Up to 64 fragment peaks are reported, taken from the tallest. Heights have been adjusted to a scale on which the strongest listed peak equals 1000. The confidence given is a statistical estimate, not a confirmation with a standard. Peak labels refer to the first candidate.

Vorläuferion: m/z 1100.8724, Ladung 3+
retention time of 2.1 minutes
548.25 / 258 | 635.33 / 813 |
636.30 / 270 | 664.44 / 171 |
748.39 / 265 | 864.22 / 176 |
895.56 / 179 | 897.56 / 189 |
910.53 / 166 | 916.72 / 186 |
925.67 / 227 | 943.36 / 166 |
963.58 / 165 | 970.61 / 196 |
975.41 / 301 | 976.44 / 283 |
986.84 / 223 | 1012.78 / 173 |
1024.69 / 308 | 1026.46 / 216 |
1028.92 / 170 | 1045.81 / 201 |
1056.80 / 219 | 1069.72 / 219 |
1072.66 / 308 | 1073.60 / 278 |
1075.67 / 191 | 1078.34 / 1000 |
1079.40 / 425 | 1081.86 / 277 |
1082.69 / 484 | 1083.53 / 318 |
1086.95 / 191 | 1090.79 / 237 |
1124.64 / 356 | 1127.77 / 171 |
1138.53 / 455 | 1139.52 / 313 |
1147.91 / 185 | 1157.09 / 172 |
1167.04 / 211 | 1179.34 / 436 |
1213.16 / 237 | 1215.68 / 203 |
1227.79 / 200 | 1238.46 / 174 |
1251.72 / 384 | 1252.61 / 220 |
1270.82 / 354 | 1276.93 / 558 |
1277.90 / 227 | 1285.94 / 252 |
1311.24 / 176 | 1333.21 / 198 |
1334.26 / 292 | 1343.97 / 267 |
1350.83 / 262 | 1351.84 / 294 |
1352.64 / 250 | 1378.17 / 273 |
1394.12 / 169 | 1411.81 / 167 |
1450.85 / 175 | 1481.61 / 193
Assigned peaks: 548.25 = y(5), 635.33 = y(6), 636.30 = y(6) M+1, 748.39 = y(7), 895.56 = y(8), 910.53 = y(17)²⁺, 975.41 = b(18)²⁺, 1072.66 = b(20)-H2O²⁺ or b(9)-H2O, 1081.86 = b(20)²⁺, 1138.53 = y(10), 1139.52 = y(10) M+1, 1179.34 = y(22)²⁺, 1251.72 = y(11), 1252.61 = y(11) M+1, 1276.93 = b(23)²⁺, 1333.21 = b(24)²⁺, 1350.83 = y(12)
Suggested sequence: TLTIWEAQFGDFANGAQVVIDQFISSGEQK via the M+1 peak, 85%
Theoretical neutral mass: 3298.6146 Da
Measured neutral mass: 3299.595 Da (M+1 peak)
Order taken from the database: T1-Q8, F9-A13, N14-V18, D21-Q22, S26-K30

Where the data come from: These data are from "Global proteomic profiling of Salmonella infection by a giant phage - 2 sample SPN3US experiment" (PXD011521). enzyme=trypsin. The measurements were made on LTQ Orbitrap Velos. Expect fragment mass errors of up to 0.5 m/z.